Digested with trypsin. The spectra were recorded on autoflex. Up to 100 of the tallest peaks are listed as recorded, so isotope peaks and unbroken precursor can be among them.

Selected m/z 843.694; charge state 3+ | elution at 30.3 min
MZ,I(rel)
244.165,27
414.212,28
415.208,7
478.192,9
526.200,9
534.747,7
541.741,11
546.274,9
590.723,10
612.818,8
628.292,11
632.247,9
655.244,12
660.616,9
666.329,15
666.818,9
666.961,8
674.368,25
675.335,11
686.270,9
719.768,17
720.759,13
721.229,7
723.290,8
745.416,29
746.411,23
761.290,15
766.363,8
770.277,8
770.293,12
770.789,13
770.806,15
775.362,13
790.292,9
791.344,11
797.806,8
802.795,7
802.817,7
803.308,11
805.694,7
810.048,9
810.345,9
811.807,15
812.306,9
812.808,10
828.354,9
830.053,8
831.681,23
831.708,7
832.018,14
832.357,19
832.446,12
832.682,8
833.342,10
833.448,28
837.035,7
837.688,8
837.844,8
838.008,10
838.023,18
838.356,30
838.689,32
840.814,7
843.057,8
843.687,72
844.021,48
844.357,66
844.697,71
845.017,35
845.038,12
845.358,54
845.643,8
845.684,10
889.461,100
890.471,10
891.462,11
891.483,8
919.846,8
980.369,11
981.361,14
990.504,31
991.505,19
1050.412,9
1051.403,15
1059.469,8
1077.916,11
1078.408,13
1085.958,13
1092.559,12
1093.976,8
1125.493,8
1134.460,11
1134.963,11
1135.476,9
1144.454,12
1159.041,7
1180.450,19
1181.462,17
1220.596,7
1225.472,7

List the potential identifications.
RADNC[+57.0215]S[+79.9663]PVAEEETTGSAESTLPK (0.99)

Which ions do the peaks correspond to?
y2 at 244.165, b9(2+) at 526.200, b10-H3PO4(2+) at 541.741, y11(2+) at 546.274, b10(2+) at 590.723, b11(2+) at 655.244, y13-H2O(2+) at 666.329, y13-NH3(2+) at 666.818, y6 at 674.368, y13(2+) at 675.335, b6-H3PO4 at 686.270, b12(2+) at 719.768, y7 at 745.416, b13-H2O(2+) at 761.290, y15-H2O(2+) at 766.363, b13(2+) at 770.293, b13(2+) iso1 at 770.789, y15(2+) at 775.362, b14-H2O(2+) at 811.807, b14-H2O(2+) iso1 at 812.306, b14-H2O(2+) iso2 at 812.808, y8 at 832.446, precursor-H2O(3+) at 837.688, precursor-NH3(3+) at 838.023, precursor-NH3(3+) iso1 at 838.356, precursor-NH3(3+) iso2 at 838.689, b15-NH3(2+) at 840.814, y9 at 889.461, y9 iso1 at 890.471, b17-NH3(2+) at 919.846, b8 at 980.369, y10 at 990.504, y10 iso1 at 991.505, b9 at 1051.403, b20-H2O(2+) at 1077.916, y20(2+) at 1093.976, b21-H2O(2+) at 1134.460, b21-H2O(2+) iso1 at 1134.963, b10 at 1180.450, b10 iso1 at 1181.462, y12 at 1220.596

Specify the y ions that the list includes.
y2, y6, y7, y8, y9, y10, y11, y12, y13, y15 and y20.

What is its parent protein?
Protein TANC1 (TANC1, Q9C0D5), residues 265 to 287.

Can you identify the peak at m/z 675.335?
That peak, m/z 675.335, is y13(2+): the last 13 residues (EETTGSAESTLPK), charge 2+.

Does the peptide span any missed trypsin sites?
The chain stayed uncut after R1, which makes 1.